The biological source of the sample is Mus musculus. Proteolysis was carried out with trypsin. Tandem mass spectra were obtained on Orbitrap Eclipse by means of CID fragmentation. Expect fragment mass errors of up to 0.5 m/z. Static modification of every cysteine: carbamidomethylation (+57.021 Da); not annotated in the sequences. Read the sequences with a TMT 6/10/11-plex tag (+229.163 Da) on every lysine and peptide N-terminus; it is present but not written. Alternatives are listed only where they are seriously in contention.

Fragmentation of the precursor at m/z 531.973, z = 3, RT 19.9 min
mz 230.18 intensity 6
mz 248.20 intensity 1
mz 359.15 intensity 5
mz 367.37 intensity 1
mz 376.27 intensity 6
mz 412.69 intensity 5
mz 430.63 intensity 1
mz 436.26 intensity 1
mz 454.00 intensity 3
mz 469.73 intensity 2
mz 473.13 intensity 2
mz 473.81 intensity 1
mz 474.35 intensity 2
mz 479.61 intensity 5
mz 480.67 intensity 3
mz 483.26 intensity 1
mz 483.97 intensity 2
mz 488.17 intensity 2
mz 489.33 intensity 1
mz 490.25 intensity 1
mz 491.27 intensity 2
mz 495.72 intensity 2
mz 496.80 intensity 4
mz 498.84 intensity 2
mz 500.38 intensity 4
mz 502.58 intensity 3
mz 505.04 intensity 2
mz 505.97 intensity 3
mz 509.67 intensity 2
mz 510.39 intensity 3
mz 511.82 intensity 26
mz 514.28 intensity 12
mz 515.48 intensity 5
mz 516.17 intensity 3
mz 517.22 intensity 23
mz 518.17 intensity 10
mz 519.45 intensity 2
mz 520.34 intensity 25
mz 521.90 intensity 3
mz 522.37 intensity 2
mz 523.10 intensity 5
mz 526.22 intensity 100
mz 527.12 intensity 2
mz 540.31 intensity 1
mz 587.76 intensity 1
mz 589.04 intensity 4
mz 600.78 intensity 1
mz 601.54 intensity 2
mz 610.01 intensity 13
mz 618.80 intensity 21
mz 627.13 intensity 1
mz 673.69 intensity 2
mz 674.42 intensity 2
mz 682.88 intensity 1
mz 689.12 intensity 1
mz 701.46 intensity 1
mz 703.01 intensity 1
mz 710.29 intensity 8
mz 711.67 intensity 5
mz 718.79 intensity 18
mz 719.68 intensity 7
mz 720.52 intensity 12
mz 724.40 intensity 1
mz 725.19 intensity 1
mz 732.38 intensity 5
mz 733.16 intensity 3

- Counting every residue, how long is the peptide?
  10 residues.

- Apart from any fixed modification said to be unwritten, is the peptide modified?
  No reportable modification.

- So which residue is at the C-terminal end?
  Residue: lysine (K).

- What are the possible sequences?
  ERNSSGTTRK - highly likely

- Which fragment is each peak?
  376.27 is y1, 618.80 is y9++, 610.01 is b9++, 514.28 is y2-H2O, 526.22 is p-H2O+++

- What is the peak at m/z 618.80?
  The peak at m/z 618.80 belongs to y9++, i.e. the last 9 residues (RNSSGTTRK), charge 2+.

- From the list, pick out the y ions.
  y1 and y9.

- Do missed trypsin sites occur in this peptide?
  Missed after R2 and R9; count 2.